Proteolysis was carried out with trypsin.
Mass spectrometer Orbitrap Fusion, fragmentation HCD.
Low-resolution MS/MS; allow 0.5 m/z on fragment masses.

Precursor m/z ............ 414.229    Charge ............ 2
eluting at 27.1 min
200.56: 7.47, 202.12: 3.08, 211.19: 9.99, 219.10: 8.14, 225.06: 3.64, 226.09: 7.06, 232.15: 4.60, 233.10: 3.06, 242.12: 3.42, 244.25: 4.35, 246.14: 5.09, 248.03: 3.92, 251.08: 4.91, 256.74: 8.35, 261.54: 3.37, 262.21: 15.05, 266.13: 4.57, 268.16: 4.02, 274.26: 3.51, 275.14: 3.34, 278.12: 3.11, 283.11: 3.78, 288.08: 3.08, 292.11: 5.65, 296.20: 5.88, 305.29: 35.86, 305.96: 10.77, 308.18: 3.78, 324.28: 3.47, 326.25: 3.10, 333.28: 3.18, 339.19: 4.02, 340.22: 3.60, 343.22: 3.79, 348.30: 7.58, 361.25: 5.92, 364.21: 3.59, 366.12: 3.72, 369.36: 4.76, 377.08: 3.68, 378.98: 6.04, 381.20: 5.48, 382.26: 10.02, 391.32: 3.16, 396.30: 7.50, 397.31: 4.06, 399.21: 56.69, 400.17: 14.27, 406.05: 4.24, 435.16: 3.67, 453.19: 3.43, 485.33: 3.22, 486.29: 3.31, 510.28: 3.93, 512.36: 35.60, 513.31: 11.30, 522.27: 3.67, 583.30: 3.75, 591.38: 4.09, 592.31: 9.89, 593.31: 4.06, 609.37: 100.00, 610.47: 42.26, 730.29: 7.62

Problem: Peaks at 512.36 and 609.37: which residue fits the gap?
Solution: The spacing of 97.01 matches proline (P), whose residue mass is 97.05.

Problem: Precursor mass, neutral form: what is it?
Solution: 826.443 Da, from (m/z − 1.00728) × 2.

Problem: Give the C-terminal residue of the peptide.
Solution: Residue: arginine (R).

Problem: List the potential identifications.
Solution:
#1 AFPLHSR (near certain, 99%)

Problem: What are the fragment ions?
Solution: [(219.10, "b2"), (256.74, "y4++"), (262.21, "y2"), (305.29, "y5++"), (381.20, "y3-H2O"), (382.26, "y3-NH3"), (399.21, "y3"), (400.17, "y3 13C"), (512.36, "y4"), (513.31, "y4 13C"), (591.38, "y5-H2O"), (592.31, "y5-NH3"), (593.31, "y5-NH3 13C"), (609.37, "y5"), (610.47, "y5 13C")]

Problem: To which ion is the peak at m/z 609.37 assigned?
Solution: At m/z 609.37 the ion is y5, which denotes the last 5 residues (PLHSR), charge 1+.

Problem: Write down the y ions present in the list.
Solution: y2, y3, y4 and y5.

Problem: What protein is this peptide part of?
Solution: Phosphoinositide phospholipase C 2 (PLC2, Q39033), residues 558 to 564 (not unique: other genes encoding it, 1).

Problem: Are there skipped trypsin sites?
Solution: The peptide contains none.